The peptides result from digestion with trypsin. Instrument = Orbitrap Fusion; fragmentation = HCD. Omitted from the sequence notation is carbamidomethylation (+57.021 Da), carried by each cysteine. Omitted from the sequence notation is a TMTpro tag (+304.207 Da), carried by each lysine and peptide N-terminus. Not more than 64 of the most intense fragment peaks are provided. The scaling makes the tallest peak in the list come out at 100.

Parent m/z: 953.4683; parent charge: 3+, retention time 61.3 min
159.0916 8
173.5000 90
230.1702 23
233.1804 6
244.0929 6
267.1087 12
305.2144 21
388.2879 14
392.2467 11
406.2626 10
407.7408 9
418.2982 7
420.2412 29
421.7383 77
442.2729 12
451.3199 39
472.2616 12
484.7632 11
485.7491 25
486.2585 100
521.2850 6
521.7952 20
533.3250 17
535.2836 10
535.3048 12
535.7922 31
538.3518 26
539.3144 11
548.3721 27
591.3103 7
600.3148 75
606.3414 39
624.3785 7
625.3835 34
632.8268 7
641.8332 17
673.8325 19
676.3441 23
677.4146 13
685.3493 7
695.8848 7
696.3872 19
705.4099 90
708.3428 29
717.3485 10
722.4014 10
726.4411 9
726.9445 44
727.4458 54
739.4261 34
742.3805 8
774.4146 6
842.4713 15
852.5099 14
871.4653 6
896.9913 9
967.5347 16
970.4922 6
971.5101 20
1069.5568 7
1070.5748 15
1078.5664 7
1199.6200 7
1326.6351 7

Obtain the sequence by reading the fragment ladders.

The precursor m/z of 953.4683 at charge 3+ translates to a neutral mass of 2857.383 Da.

Starting from water plus a proton (19.018), the y series reads from the C-terminus:
y1 451.3199: +432.3021 = K(+304.21)
y2 538.3518: +87.0319 = S
y3 625.3835: +87.0317 = S
y4 739.4261: +114.0426 = N
y5 852.5099: +113.0838 = L/I
y6 967.5347: +115.0248 = D
y? 1326.6351: +359.1004 = residues not identified by this step
Intact peptide (MH+) less the final y ion: 1531.76 = residues not identified by this step

Take a proton (1.007) as the start and read the b series from the N-terminus:
b1 406.2626: +405.2553 = T with the terminal +304.21
b2 535.3048: +129.0422 = E
b3 606.3414: +71.0366 = A
b4 705.4099: +99.0685 = V
b5 842.4713: +137.0614 = H
b6 971.5101: +129.0388 = E
b7 1070.5748: +99.0647 = V
b8 1199.6200: +129.0452 = E

Between the cleavages of b 1199.6200 and y 1326.6351, by the precursor mass: 333.14 = possibly F + W (order not shown)

Putting the steps together: TEAVHEVE(333.14 Da)(359.1004 Da)DLNSSK. This is not a full sequence. Leu and Ile weigh the same, so both are written L.

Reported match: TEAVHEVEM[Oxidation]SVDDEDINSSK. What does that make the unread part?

M[Oxidation]SV accounts for the 333.14 gap (calc. 333.136).
DDE accounts for the 359.1004 gap (calc. 359.096).
Whole peptide: calculated 2857.378 Da, measured 2857.383.

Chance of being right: 0.99
Fragment annotation:
267.1087 → int. HE
305.2144 → whole tag
406.2626 → b1
421.7383 → b5^2+
451.3199 → y1
486.2585 → b6^2+
535.3048 → b2
535.7922 → b7^2+
538.3518 → y2
591.3103 → b8-H2O^2+
600.3148 → b8^2+
606.3414 → b3
625.3835 → y3
673.8325 → b9^2+
677.4146 → a4
705.4099 → b4
708.3428 → b10-H2O^2+
717.3485 → b10^2+
722.4014 → y4-NH3
739.4261 → y4
842.4713 → b5
852.5099 → y5
967.5347 → y6
971.5101 → b6
1070.5748 → b7
1078.5664 → y7-H2O
1199.6200 → b8
1326.6351 → y9